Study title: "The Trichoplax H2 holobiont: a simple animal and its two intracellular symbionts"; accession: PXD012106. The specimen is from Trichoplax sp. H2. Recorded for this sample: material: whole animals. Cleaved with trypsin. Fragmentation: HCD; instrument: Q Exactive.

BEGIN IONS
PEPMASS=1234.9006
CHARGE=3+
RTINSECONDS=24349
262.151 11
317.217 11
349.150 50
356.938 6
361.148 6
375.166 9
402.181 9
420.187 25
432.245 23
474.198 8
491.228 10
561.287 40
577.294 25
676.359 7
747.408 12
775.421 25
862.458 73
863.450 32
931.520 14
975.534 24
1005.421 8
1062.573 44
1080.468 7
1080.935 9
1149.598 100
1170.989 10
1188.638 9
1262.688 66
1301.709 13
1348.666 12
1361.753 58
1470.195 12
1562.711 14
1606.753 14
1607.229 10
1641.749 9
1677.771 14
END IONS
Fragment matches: y3 +AVK at 317.217, y4 +D at 432.245, y5 +E at 561.287, y7 +TI at 775.421, y8 +S at 862.458, y9 +I at 975.534, y10 +S at 1062.573, y11 +S at 1149.598, y12 +L at 1262.688, y13 +V at 1361.753, y26 2+ at 1470.195, y28 2+ +SW at 1606.753, y30 2+ +AA at 1677.771, b3 +SNF at 349.150, b4 +A at 420.187, b5 +A at 491.228, b4-H2O at 402.181, b5-NH3 at 474.198, b19-H2O 2+ at 1080.935, b28-H2O 2+ at 1562.711
Match: SNFAASWEELDSEHQ[Deamidated]SEETYVLSSISTIEDAVK
ID confidence: uncertain
Alternatives: SNFAASWEELDSEHQSEETYVLSSISTIEDAVK at M+1, outside chance
Neutral mass: 3701.680 Da